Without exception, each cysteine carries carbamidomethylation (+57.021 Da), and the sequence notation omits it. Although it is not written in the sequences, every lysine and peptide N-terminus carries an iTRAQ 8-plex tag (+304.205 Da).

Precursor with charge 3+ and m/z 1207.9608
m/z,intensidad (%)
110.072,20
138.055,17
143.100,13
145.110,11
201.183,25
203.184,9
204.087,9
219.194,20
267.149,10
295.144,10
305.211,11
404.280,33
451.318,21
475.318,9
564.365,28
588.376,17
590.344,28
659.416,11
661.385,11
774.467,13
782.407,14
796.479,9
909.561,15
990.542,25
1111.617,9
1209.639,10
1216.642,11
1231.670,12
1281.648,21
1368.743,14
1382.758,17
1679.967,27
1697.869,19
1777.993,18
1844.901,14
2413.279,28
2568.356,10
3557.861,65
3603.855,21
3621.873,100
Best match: VADALTN[Deamidated]AVAHVDDM[Oxidation]PNALSALSDLHAHK
Reliability: secure, 98%
Chemical formula: C142[13C]14H253N43[15N]2O51S; Precursor error: -3.1 ppm; Protein's organism: Homo sapiens; Observed mass: 3620.861 Da
Peak labels: y1 at 451.32 | y2 at 588.38 | y3 at 659.42 | y4 at 796.48 | y5 at 909.56 | y7 at 1111.62 | y10 at 1382.76 | y14 at 1777.99 | b1 at 404.28 | b2 at 475.32 | b3 at 590.34 | b4 at 661.39 | b5 at 774.47 | b7 at 990.54 | b10 at 1231.67 | b11 at 1368.74 | b14 at 1697.87 | b15 at 1844.90 | y22-64 at 2568.36 | p at 3621.87 | immonium H at 110.07 | intact tag at 305.21

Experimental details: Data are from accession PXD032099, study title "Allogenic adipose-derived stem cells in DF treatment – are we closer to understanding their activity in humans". Organism(s): Homo sapiens. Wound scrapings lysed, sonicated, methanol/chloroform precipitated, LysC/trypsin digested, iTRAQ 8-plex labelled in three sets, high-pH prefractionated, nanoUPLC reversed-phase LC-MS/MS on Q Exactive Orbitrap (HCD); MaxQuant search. Sample conditions: material: wound scraping; clinical group: neuropathic diabetic foot ulcer. The proteins underwent trypsin digestion. For these measurements the instrument was Q Exactive. These are deconvoluted peaks, so an ion of higher charge, the precursor included, can appear at its 1+ m/z.